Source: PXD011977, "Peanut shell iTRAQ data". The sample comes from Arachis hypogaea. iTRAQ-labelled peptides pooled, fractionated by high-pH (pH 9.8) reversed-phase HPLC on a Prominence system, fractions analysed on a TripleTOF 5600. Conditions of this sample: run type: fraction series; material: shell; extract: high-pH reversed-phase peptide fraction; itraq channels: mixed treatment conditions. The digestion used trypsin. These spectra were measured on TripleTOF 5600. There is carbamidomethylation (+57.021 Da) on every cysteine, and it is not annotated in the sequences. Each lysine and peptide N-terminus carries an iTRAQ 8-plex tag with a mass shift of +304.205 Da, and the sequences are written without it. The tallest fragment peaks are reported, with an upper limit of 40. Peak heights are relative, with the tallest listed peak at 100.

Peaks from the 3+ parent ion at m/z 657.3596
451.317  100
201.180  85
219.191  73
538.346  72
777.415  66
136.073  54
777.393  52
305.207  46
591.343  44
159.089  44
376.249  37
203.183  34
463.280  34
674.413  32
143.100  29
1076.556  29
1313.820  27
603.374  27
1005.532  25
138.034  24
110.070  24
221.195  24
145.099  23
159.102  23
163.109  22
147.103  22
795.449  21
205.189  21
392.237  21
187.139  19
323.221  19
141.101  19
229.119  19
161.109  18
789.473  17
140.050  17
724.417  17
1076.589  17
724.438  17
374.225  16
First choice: SAQADIDAVAWSK, 99%
PTMs: only the fixed ones | Formula: C73[13C]14H140N22[15N]2O27 | Monoisotopic mass: 1969.0730 Da | Share of listed intensity explained: 34% | Order not fixed by the main ion series: A4-D5, I6-D7, V9-A10
Identified fragments:
- 451.317: y_1
- 538.346: y_2
- 724.438: y_3
- 392.237: b_1
- 463.280: b_2
- 591.343: b_3
- 777.415: b_5
- 1005.532: b_7
- 1076.556: b_8
- 159.089: imm. W